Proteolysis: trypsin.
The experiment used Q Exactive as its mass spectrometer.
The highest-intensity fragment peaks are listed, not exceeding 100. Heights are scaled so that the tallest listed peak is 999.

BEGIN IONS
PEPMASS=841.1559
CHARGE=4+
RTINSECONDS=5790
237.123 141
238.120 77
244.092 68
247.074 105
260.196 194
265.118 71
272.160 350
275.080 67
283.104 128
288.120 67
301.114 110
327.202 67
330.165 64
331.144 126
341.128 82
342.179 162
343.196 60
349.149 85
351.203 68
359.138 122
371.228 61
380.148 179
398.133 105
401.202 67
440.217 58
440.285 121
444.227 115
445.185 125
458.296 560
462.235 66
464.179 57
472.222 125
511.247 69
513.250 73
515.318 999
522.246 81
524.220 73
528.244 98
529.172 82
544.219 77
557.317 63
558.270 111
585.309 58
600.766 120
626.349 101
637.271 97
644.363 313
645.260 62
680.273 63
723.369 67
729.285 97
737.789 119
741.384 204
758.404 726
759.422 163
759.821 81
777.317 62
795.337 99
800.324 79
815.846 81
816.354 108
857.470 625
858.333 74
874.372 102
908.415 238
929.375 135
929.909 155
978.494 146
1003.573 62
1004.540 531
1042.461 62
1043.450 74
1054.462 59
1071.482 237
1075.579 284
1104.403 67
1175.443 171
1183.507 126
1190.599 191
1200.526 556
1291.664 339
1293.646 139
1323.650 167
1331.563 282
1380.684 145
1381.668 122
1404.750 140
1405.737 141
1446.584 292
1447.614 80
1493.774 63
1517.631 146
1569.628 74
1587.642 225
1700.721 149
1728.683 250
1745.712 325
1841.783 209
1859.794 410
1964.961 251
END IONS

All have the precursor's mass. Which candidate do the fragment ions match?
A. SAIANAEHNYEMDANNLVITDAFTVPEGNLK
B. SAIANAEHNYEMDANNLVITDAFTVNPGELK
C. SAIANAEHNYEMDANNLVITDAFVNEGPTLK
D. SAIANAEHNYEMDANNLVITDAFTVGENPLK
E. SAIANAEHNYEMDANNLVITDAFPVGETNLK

Answer: C (SAIANAEHNYEMDANNLVITDAFVNEGPTLK). Looking at matched b and y ions, we get 19 for A, 19 for B, 22 for C, 19 for D and 19 for E.

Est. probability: 0.99
Explained peaks: 260.196 y2, 458.296 y4, 515.318 y5, 644.363 y6, 758.404 y7, 857.470 y8, 1004.540 y9, 1075.579 y10, 1190.599 y11, 1291.664 y12, 1404.750 y13, 272.160 b3, 343.196 b4, 908.415 b9, 1071.482 b10, 1200.526 b11, 600.766 b11^2, 1331.563 b12, 1446.584 b13, 1517.631 b14, 1745.712 b16, 929.909 b17^2, 440.285 y4-H2O, 626.349 y6-H2O, 741.384 y7-NH3, 440.217 b5-NH3, 511.247 b6-NH3, 1054.462 b10-NH3, 1183.507 b11-NH3, 1728.683 b16-NH3, 1841.783 b17-NH3, 244.092 internal NE, 247.074 internal MD, 288.120 internal TDA, 301.114 internal DAN, 327.202 internal NLV, 330.165 internal ITD, 342.179 internal NNL, 401.202 internal ITDA